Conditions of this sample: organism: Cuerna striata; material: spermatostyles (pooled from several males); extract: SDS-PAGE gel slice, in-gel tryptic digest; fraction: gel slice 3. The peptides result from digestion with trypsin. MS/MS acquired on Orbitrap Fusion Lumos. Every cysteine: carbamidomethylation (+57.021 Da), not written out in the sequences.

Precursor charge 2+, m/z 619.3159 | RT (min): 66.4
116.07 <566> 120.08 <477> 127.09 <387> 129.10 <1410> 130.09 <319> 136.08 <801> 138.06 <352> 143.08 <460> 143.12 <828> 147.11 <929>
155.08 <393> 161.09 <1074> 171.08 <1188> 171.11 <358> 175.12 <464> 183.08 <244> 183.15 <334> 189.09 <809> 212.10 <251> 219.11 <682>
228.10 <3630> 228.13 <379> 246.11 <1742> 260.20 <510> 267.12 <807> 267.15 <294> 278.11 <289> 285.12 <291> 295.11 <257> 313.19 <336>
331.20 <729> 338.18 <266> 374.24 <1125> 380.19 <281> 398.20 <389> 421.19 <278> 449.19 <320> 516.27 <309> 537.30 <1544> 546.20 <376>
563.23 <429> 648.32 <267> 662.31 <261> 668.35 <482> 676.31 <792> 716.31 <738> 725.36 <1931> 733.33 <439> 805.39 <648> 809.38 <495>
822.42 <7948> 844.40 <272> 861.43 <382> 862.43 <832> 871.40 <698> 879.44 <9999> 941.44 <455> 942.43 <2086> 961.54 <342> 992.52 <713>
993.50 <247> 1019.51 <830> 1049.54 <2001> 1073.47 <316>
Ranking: {"STGLGPGMYNLK": "99%"}
Modified residues: none | Molecular formula: C54H88N14O17S | Intensity explained: 74% | Bond coverage: 10 of 11 | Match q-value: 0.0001 | Protein match: Outer dense fiber protein 3 (g.8452, A0A1B6FKW1) | Location: 43-54 | Precursor neutral mass: 1236.617 Da | Residues whose order the peaks leave open: S1-T2
Peak identities:
ion	m/z
y8	879.44
y7	822.42
b3-H2O	228.10
y10	1049.54
y6	725.36
b3	246.11
y4	537.30
y1-H2O	129.10
b2-H2O	171.08
y3	374.24
a2	161.09
y1	147.11
int GL-CO	143.12
b2	189.09
int MY-CO	267.12
immonium Y	136.08
int PGMYNL	676.31
y9	992.52
y7-NH3	805.39
y2	260.20
y5	668.35
int PGMYN	563.23
int GP	155.08
b5-H2O	398.20
int GP-CO	127.09
int NL	228.13
int GL	171.11
int PGMY	449.19
y1-NH3	130.09
int YN	278.11
int MY	295.11
int GPG	212.10